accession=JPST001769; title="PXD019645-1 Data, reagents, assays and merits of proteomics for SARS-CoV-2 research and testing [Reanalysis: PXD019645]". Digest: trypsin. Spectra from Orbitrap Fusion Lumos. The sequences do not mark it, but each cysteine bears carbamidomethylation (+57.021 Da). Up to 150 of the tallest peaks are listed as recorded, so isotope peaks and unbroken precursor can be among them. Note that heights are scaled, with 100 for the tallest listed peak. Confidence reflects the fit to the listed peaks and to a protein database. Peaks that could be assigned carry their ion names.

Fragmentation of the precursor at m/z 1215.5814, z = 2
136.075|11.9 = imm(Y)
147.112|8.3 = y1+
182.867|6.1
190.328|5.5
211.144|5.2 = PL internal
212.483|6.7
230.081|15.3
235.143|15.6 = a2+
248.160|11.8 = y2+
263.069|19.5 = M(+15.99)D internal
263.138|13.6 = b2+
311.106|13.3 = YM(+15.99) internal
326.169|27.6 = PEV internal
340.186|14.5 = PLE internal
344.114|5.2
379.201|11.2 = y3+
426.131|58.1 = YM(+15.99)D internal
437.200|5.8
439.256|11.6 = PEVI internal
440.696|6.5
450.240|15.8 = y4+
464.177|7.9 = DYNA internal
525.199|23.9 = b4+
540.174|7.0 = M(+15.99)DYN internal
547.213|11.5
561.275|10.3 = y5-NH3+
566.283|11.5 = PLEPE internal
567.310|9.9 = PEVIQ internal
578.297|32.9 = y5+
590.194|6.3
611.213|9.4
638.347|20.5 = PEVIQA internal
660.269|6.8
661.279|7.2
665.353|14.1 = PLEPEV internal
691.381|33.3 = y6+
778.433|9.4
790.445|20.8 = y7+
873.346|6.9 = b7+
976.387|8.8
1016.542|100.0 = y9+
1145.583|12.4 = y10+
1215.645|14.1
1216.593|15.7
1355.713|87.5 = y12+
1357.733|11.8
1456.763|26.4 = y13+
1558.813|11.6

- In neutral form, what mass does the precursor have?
  Evaluating 2 × (m/z − 1.00728) gives 2429.148 Da.

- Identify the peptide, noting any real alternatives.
  VYM(+15.99)DYNATTPLEPEVIQAMTK
Conf.: 99%
Competing matches: none found

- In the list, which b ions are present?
  b2, b4 and b7.

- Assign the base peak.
  m/z 1016.542 is identified as y9+, representing the last 9 residues (PEVIQAMTK), charge 1+.

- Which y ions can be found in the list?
  y1, y2, y3, y4, y5, y6, y7, y9, y10, y12 and y13.

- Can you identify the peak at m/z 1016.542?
  m/z 1016.542: y9+, the last 9 residues (PEVIQAMTK), charge 1+.